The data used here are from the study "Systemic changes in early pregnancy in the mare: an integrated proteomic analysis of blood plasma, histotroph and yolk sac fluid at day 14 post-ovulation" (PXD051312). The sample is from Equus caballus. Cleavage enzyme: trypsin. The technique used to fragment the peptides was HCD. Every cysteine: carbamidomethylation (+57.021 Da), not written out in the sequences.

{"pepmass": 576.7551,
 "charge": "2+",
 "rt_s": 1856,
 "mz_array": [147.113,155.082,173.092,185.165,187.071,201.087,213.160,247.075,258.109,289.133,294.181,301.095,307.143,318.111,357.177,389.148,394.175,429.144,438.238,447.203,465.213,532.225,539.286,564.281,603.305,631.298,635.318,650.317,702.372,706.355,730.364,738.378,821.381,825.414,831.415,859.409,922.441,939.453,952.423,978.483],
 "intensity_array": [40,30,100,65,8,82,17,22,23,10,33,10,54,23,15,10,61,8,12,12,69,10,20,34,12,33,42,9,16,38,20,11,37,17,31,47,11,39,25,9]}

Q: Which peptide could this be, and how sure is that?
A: AEMDAAVASCK
Reliability: secure

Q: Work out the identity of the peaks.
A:
173.092,a2
201.087,b2
465.213,y4
394.175,y3
307.143,y2
635.318,y6
147.113,y1
706.355,y7
821.381,y8
564.281,y5
952.423,y9
318.111,internal MDA
258.109,internal DAA
247.075,internal MD
357.177,internal DAAV
447.203,y4-H2O
389.148,internal MDAA
289.133,y2-H2O
187.071,internal DA
429.144,b4-H2O
Apparently also in the isolation window: IVNSAQTGSFK/2 at m/z 576.31, with b2 213.160, y2 294.181, y4 438.238, y5 539.286, y7 738.378, y8 825.414, y9 939.453